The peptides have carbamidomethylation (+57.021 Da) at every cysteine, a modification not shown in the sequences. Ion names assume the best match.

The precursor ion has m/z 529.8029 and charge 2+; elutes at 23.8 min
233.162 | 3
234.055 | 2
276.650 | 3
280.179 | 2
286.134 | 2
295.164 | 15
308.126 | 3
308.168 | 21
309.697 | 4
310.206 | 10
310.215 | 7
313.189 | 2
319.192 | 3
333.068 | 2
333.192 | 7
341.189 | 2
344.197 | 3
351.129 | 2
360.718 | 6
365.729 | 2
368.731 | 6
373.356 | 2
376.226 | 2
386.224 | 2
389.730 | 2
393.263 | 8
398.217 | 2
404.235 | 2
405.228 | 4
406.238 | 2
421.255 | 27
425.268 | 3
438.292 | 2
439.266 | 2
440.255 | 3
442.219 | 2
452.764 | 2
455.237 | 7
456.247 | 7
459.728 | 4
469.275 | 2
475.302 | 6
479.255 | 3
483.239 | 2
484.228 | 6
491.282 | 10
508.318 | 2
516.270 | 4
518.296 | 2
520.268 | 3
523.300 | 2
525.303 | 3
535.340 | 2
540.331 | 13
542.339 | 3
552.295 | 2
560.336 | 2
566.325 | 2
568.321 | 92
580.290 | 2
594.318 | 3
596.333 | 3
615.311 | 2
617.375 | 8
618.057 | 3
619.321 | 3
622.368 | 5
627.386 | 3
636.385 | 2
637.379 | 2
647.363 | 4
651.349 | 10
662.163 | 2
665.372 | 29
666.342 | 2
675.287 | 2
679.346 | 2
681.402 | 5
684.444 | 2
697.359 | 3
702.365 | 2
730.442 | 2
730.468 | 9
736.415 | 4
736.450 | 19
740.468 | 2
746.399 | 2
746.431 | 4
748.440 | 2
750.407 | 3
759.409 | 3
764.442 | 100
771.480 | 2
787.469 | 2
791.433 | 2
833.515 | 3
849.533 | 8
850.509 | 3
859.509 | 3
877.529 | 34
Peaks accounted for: y2 +LY = 295.16 | y4 +PV = 491.28 | b3 +LGH = 308.17 | b4 +L = 421.26 | b5 +F = 568.32 | b6 +P = 665.37 | b6²⁺ = 333.19 | b7 +V = 764.44 | b8 +L = 877.53 | b8²⁺ = 439.27 | b6-H2O = 647.36 | b7-H2O = 746.43 | b8-H2O = 859.51 | a3 = 280.18 | a6 = 637.38 | a7 = 736.45 | a8 = 849.53 | internal FPV = 344.20 | internal HLF = 398.22 | internal GHLF = 455.24
Interpretation: LGHLFPVLY
Confidence in the match: secure
Monoisotopic mass: 1057.5961 Da; Precursor error: -4.5 ppm; Cleavages seen: 6 of 8; Protein's organism: Akkermansia muciniphila; Neutral mass: 1057.591 Da; Residues the ladder does not order: L1-H3

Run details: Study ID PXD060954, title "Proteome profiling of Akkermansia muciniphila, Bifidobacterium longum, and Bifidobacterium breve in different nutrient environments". The sample was obtained from Akkermansia muciniphila ATCC BAA-835. Sample details: strain: ATCC BAA-835; treatment: monoculture; medium: BHI base medium; material: cell pellet; time: 24 h. Digestion was done with trypsin. Data were collected on timsTOF Pro.